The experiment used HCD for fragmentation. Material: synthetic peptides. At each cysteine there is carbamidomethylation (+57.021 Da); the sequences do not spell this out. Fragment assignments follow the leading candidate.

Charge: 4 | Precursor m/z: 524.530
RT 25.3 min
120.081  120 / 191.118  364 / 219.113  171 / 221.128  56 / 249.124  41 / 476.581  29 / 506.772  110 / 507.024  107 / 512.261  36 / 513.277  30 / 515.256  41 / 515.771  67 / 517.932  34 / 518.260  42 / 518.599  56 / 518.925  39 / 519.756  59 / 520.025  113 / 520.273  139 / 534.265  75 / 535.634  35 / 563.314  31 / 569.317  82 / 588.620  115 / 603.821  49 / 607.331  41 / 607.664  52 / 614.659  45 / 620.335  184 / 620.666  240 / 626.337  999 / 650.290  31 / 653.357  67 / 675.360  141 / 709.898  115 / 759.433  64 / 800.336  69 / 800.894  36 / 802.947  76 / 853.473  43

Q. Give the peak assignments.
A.
120.081 imm F
191.118 a2
219.113 b2
506.772 y18++++
507.024 y18++++ iso1
520.025 p-H2O++++
520.273 p-NH3++++
535.634 y14+++
569.317 y15+++
603.821 y10++
626.337 y17+++
653.357 y11++
675.360 y18+++
709.898 y12++
759.433 y13++
802.947 y14++
853.473 y15++

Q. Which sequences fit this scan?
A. AFGNTSVLVTHQRIHTGEK
Probability: 99%
Other possibilities: none in contention